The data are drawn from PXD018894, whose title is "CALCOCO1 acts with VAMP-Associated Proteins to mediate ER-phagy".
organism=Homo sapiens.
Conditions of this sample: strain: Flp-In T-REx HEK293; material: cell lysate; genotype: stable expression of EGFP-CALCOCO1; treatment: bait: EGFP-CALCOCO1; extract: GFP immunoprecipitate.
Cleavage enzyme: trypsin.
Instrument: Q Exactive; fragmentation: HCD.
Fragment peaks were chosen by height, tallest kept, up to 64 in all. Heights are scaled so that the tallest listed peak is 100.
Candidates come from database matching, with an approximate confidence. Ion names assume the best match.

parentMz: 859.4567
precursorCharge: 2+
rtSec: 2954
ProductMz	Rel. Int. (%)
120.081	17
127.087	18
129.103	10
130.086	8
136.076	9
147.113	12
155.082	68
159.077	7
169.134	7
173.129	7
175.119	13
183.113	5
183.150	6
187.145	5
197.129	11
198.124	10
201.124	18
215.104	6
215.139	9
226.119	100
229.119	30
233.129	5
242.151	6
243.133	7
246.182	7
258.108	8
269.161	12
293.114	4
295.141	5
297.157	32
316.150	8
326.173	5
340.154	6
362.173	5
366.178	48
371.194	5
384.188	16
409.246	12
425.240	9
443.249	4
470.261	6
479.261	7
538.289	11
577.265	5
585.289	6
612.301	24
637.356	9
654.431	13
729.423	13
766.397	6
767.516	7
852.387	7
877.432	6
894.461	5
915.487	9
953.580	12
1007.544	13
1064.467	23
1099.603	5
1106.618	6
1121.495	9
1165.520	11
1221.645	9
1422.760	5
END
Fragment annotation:
147.113  y1
246.182  y2
409.246  y3
538.289  y4
637.356  y5
766.397  y6
894.461  y7
1007.544  y8
1106.618  y9
1221.645  y10
155.082  b2
226.119  b3
297.157  b4
384.188  b5
612.301  b7
129.103  y1-H2O
130.086  y1-NH3
877.432  y7-NH3
366.178  b5-H2O
479.261  b6-H2O
127.087  a2
198.124  a3
269.161  a4
159.077  int AS
173.129  int SL-CO
183.113  int SL-H2O
201.124  int SL
215.104  int DV
229.119  int LD
242.151  int IQ
258.108  int QE
293.114  int EY
316.150  int SLD
371.194  int IQE
470.261  int VIQE
136.076  immonium Y
Plausible peptides:
1) [Delta:H(2)C(2)]-AGAASLDVIQEVEYVK, 90%
Calculated monoisotopic mass: 1716.8934 Da; Precursor mass error: +3.2 ppm; Cleavages seen: 14 of 15; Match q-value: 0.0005; From protein: Probable ATP-dependent RNA helicase DDX41 (DDX41, Q9UJV9); Position in protein: 401-416